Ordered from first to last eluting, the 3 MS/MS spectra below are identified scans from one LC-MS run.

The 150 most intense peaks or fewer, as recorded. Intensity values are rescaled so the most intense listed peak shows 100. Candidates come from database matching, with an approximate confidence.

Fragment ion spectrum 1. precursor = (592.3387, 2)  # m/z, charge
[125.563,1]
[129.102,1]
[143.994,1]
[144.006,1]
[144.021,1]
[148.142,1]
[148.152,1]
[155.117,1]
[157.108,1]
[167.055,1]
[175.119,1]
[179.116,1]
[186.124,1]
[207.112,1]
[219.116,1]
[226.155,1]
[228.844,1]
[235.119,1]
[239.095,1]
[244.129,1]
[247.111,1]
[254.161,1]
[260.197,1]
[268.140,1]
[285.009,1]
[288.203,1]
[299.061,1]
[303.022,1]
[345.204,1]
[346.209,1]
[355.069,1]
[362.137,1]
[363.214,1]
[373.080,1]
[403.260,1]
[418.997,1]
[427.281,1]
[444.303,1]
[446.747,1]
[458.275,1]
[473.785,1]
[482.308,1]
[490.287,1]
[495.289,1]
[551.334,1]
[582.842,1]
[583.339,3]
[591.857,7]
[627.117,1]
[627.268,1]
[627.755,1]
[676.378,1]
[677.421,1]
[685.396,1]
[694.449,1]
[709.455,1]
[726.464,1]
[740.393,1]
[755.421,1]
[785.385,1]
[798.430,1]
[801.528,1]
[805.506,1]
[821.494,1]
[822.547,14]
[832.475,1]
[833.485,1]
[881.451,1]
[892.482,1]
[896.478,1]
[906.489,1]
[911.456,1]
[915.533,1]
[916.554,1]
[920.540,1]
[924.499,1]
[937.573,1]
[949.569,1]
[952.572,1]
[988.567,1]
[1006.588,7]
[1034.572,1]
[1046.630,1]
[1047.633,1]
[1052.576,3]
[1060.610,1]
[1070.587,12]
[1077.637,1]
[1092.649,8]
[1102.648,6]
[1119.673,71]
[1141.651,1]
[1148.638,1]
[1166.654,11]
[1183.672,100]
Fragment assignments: 288.203: y2 +RL, 444.303: y3 +R, 694.449: y5 +HI, 822.547: y6 +K, 937.573: y7 +D, 247.111: b2 +M[+15.9949]V, 362.137: b3 +D, 896.478: b7, 1052.576: b8 +R, 427.281: y3-NH3, 677.421: y5-NH3, 805.506: y6-NH3, 403.260: y6-NH3 2+, 920.540: y7-NH3, 676.378: b6-CH4SO, 832.475: b7-CH4SO, 1034.572: b8-H2O, 219.116: a2, 583.339: prec-H2O 2+, 1183.672: prec, 833.485: b7-CH4SO M+1
Peptide call: M[+15.9949]VDKHIRRL, 0.90
Calculated mass: 1182.6655 Da; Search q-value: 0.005; Observed mass: 1182.663 Da

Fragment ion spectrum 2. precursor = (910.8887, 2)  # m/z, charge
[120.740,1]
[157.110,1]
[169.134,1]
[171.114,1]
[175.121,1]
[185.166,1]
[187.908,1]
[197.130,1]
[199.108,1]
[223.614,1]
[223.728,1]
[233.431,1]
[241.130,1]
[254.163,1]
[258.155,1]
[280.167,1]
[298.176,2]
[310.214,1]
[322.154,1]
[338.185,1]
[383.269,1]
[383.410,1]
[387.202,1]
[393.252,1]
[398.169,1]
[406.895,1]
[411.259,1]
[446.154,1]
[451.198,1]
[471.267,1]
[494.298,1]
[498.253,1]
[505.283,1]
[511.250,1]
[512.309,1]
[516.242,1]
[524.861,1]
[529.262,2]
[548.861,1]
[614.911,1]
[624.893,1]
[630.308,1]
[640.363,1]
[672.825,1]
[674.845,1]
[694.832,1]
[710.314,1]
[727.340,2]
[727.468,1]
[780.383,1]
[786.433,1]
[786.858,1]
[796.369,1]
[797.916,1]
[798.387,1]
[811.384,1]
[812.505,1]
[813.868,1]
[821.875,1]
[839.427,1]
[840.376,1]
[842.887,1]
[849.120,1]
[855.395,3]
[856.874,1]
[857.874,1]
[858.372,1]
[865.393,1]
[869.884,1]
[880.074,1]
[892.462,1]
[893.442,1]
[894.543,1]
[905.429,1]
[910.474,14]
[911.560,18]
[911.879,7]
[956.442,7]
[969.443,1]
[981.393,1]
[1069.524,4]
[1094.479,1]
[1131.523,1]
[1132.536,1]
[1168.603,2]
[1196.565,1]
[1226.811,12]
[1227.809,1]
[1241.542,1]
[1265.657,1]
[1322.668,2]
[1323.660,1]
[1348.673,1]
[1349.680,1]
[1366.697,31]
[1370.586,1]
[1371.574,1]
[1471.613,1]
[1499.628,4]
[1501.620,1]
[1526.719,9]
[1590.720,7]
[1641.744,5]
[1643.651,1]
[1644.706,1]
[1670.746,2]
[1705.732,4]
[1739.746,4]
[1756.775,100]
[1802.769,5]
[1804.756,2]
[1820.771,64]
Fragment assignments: 175.121: y1 +R, 322.154: y2 +M[+15.9949], 451.198: y3 +E, 1590.720: y12, 446.154: b4, 981.393: b8, 1094.479: b9 +L, 1241.542: b10 +F, 1370.586: b11 +E, 1499.628: b12 +E, 157.110: y1-H2O, 258.155: y2-CH4SO, 516.242: y4-CH4SO, 1526.719: y12-CH4SO, 786.858: y12-H2O 2+, 1641.744: y13-CH4SO, 1820.771: prec
Peptide call: DDNTYSRELFEEM[+15.9949]R, 0.90
Calculated mass: 1819.7683 Da; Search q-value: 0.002; Observed mass: 1819.763 Da

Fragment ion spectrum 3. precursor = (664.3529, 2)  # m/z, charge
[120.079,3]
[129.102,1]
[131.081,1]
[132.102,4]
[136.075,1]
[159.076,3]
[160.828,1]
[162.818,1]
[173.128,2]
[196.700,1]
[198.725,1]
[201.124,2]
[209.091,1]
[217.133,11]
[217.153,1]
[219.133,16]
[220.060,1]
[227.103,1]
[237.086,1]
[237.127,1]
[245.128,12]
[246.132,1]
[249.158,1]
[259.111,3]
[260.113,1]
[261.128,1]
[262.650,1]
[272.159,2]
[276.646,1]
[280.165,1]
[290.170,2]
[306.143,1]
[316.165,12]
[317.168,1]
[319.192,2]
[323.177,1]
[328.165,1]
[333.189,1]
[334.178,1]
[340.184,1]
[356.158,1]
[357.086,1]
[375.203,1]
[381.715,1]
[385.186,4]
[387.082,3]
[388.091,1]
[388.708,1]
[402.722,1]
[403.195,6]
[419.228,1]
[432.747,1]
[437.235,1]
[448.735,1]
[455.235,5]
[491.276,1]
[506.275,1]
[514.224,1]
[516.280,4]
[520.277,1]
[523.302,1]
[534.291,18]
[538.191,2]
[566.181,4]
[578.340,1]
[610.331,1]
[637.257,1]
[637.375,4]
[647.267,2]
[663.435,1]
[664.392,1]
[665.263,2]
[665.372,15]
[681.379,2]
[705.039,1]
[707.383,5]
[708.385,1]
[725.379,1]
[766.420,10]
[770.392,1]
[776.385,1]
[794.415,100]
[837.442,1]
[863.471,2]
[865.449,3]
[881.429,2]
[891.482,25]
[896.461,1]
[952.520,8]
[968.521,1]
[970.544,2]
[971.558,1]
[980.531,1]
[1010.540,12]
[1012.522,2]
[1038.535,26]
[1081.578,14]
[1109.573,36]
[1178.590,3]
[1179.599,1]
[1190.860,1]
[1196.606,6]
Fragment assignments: 132.102: y1 +L, 219.133: y2 +S, 290.170: y3 +A, 437.235: y4 +F, 534.291: y5 +P, 455.235: b4, 333.189: b6 2+ +PL, 794.415: b7 +E, 1038.535: b9 +PF, 1109.573: b10 +A, 1196.606: b11 +S, 201.124: y2-H2O, 272.159: y3-H2O, 419.228: y4-H2O, 516.280: y5-H2O, 388.708: b7-H2O 2+, 1178.590: b11-H2O, 766.420: a7, 1010.540: a9, 1081.578: a10, 131.081: int. AS-CO, 159.076: int. AS, 209.091: int. EP-H2O, 217.133: int. PF-CO, 227.103: int. EP, 245.128: int. PF, 306.143: int. FAS, 316.165: int. PFA, 340.184: int. PLE, 403.195: int. PFAS, 578.340: int. PRNPL, 707.383: int. PRNPLE, 120.079: imm F, 246.132: int. PF M+1, 317.168: int. PFA M+1, 708.385: int. PRNPLE M+1, 1179.599: b11-H2O M+1
Peptide call: SPRNPLEPFASL, 0.99
Calculated mass: 1326.6932 Da; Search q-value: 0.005; Observed mass: 1326.691 Da

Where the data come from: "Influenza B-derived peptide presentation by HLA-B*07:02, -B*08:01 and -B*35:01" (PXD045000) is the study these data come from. The material is from Homo sapiens. The sample: strain: C1R.B*07:02; material: B-lymphoblastoid cells; genotype: transfected with HLA-B*07:02; treatment: uninfected; extract: HLA class I peptides immunopurified with W6/32 antibody; fraction: pool 1. Enzyme: none (no digestion step). Spectra were acquired on Q Exactive.